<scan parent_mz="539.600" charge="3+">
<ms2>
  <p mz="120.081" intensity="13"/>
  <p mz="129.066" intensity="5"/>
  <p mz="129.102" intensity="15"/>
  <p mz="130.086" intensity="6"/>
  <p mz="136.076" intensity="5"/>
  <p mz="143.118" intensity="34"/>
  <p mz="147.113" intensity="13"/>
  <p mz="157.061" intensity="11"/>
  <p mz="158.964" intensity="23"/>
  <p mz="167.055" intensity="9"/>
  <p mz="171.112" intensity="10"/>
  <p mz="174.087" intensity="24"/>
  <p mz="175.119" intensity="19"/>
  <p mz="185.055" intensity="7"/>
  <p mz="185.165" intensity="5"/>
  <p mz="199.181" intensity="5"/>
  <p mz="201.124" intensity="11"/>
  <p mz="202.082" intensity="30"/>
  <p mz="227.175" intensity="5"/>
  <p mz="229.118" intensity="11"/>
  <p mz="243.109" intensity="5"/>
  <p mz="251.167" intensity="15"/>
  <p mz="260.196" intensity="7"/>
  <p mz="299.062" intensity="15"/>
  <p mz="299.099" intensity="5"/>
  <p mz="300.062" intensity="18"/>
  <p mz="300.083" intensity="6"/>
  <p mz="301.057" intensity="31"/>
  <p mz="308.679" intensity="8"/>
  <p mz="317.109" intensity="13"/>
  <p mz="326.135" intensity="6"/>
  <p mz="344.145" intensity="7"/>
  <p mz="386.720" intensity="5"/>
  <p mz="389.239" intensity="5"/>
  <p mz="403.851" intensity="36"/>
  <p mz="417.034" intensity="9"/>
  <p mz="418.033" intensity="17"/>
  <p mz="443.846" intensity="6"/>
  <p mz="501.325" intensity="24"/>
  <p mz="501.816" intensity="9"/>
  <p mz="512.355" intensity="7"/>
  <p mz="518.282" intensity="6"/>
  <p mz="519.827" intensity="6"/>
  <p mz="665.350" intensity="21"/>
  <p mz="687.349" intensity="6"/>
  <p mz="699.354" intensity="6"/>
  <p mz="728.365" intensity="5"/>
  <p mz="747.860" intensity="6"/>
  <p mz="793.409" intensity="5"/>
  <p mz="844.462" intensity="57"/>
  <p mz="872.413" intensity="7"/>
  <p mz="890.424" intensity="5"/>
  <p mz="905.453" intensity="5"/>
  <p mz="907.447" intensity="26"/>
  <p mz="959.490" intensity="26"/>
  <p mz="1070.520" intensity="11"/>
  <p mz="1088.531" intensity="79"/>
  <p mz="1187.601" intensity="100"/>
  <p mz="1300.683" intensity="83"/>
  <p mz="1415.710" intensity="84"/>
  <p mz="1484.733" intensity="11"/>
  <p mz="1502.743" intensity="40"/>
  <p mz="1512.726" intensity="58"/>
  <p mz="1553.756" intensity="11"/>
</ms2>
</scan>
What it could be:
#1 NSDLVEDVEDGIRR | 99%
Mods: none | Calculated monoisotopic mass: 1615.7802 Da | Share of listed intensity explained: 62% | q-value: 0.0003 | Protein match: ABC efflux transporter, FtsX-domain permease protein (NCAV_1625, A0A2K5AT08) | Residues: 240-253 | Protein's organism: Candidatus Nitrosocaldus | Stretches of unproven order: V8-E9, G11-R13
Fragment assignments: [(175.119, "y1"), (501.325, "y4"), (251.167, "y4++"), (308.679, "y5++"), (844.462, "y7"), (959.490, "y8"), (1088.531, "y9"), (1187.601, "y10"), (1300.683, "y11"), (1415.710, "y12"), (1502.743, "y13"), (202.082, "b2"), (317.109, "b3"), (728.365, "y6-NH3"), (1070.520, "y9-H2O"), (699.354, "y12-H2O++"), (1484.733, "y13-H2O"), (185.055, "b2-NH3"), (299.099, "b3-H2O"), (300.083, "b3-NH3"), (174.087, "a2"), (143.118, "internal-GI-CO"), (171.112, "internal-GI"), (201.124, "internal-DL-CO"), (229.118, "internal-DL"), (326.135, "internal-VED-H2O"), (344.145, "internal-VED")]

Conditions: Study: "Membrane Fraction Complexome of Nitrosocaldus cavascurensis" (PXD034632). The sample was taken from Candidatus Nitrosocaldus cavascurensis. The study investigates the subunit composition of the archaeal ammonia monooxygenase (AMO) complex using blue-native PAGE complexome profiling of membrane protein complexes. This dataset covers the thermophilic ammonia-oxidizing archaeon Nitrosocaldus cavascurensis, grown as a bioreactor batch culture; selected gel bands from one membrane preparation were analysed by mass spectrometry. Experimental condition: material: cell membrane fraction; medium: freshwater medium with 1 mM ammonium chloride and 1 mM pyruvate; setting: bioreactor batch culture at 68 °C, pH 7.0; extract: n-dodecyl-beta-D-maltoside solubilized membrane proteins, blue-native PAGE gel bands. Proteins were subjected to digestion with trypsin. The measurements were made on Q Exactive HF. Fragments with a clear isotope pattern were recalculated as singly charged ions.